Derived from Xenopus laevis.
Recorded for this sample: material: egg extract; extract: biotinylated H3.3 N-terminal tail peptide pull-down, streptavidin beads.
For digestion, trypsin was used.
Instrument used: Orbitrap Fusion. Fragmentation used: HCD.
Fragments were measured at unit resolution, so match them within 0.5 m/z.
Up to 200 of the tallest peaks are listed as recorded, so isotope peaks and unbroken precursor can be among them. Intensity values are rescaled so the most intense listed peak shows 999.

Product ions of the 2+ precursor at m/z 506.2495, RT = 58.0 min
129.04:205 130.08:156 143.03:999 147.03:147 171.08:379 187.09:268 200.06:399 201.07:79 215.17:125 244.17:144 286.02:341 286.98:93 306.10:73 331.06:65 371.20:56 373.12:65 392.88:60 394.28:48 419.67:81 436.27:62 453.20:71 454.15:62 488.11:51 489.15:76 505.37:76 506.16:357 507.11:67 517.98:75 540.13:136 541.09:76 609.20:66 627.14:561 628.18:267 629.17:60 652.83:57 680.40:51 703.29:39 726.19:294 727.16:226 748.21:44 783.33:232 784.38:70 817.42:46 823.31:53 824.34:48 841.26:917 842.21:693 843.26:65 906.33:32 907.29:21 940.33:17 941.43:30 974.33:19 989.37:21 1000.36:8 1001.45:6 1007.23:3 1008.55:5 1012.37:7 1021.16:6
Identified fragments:
143.03  a2
171.08  b2
286.02  b3
306.10  y2
453.20  y3
540.13  y4
609.20  y5-H2O
627.14  y5
628.18  y5 iso1
726.19  y6
823.31  y7-H2O
841.26  y7
940.33  y8
Shortlist:
1) AVDVSSFMR	99%
Mods: none
Calculated mass: 1010.4855 Da
Precursor mass error: -1.1 ppm
Matched intensity: 47%
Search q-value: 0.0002
Source protein: Fatty acid binding protein 4, adipocyte L homeolog (fabp4.L, Q5FWM7)
Neutral mass: 1010.484 Da
Order taken from the database: M8-R9